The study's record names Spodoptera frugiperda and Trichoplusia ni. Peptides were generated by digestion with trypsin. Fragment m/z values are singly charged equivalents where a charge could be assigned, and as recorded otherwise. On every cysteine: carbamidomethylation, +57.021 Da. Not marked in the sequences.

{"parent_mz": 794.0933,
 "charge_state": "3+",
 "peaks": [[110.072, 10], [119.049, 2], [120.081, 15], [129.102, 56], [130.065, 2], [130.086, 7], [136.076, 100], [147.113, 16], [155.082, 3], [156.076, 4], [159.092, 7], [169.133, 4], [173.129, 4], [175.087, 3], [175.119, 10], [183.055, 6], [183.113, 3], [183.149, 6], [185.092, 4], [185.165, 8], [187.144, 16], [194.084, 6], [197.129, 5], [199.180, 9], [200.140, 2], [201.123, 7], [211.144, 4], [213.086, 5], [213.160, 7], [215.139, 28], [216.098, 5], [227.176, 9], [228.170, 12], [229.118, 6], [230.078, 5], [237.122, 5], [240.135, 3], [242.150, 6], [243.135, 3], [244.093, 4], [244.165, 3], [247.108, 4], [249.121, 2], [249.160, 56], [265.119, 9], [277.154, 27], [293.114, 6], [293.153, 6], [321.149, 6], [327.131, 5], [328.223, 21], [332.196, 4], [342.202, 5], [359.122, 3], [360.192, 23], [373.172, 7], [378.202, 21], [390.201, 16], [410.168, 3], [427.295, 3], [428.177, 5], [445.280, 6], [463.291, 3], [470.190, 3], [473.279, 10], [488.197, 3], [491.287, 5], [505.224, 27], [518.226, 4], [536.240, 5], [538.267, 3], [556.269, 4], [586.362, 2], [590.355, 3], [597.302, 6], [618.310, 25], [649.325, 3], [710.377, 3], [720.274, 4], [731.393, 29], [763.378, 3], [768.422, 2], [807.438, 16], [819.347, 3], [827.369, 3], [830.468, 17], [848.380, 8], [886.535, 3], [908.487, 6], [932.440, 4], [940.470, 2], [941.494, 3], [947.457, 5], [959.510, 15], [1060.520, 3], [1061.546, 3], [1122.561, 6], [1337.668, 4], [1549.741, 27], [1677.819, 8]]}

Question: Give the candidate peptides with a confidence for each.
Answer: LYTLIVKPDNTYEVLIDNEK
Posterior probability: 99%

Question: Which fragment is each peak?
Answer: 129.102 [y1-H2O] | 130.086 [y1-NH3] | 136.076 [imm Y] | 147.113 [y1] | 185.092 [int(PD-CO)] | 185.165 [int(IV-CO)] | 187.144 [int(TL-CO)] | 197.129 [int(TL-H2O)] | 199.180 [int(LI-CO)] | 201.123 [int(EV-CO)] | 213.086 [int(PD)] | 213.160 [int(IV)] | 215.139 [int(TL)] | 216.098 [int(NT)] | 227.176 [int(LI)] | 228.170 [int(VK)] | 229.118 [int(EV)] | 230.078 [int(DN)] | 237.122 [int(YT-CO)] | 244.093 [int(NE)] | 247.108 [int(YT-H2O)] | 249.160 [a2] | 265.119 [int(YT)] | 277.154 [b2] | 293.114 [int(YE)] | 327.131 [int(PDN)] | 328.223 [int(TLI)] | 342.202 [int(EVL)] | 359.122 [int(DNE)] | 360.192 [b3-H2O] | 373.172 [y3-NH3] | 378.202 [b3] | 390.201 [y3] | 427.295 [int(TLIV)] | 428.177 [int(PDNT)] | 463.291 [a4] | 473.279 [b4-H2O] | 488.197 [y4-NH3] | 491.287 [b4] | 505.224 [y4] | 586.362 [b5-H2O] | 618.310 [y5] | 731.393 [y6] | 830.468 [y7] | 941.494 [y8-H2O] | 959.510 [y8] | 1122.561 [y9] | 1337.668 [y11] | 1549.741 [y13] | 1677.819 [y14]

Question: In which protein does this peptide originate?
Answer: Calreticulin (LOC118281274, A0A2H1WNA6, Spodoptera frugiperda), residues 171 to 190 (shared; other genes: 1).

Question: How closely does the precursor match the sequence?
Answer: Taking 794.0931 as the calculated m/z, the error equals +0.3 ppm.

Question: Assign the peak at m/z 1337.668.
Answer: Peak at m/z 1337.668, assigned y11: the last 11 residues (NTYEVLIDNEK), charge 1+.

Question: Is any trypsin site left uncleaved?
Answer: None present.